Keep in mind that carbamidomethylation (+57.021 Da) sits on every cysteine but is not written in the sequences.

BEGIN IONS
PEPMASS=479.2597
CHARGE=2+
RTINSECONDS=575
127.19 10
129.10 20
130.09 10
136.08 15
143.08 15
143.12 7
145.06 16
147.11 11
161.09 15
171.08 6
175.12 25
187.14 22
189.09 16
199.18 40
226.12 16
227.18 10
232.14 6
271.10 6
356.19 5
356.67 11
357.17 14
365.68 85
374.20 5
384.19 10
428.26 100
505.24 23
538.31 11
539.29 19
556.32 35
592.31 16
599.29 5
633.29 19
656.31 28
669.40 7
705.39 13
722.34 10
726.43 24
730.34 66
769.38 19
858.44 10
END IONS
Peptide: SGSGLQPVGR
P(correct): 0.99
Modifications: none
Elemental formula: C39H68N14O14
Monoisotopic mass: 956.5039 Da
Precursor error: +0.9 ppm
Intensity explained: 31%
Bond coverage: 7 of 9
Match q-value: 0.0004
Measured neutral mass: 956.505 Da
Cleavage: one end was not made by the enzyme
Residues whose order the peaks leave open: S1-G2, P7-V8
Fragment annotation: 175.12 y1 +R, 232.14 y2 +G, 428.26 y4 +PV, 556.32 y5 +Q, 669.40 y6 +L, 726.43 y7 +G, 145.06 b2 +SG, 539.29 y5-NH3, 271.10 b4-H2O, 384.19 b5-H2O

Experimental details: Digested with trypsin. Ions fragmented via HCD.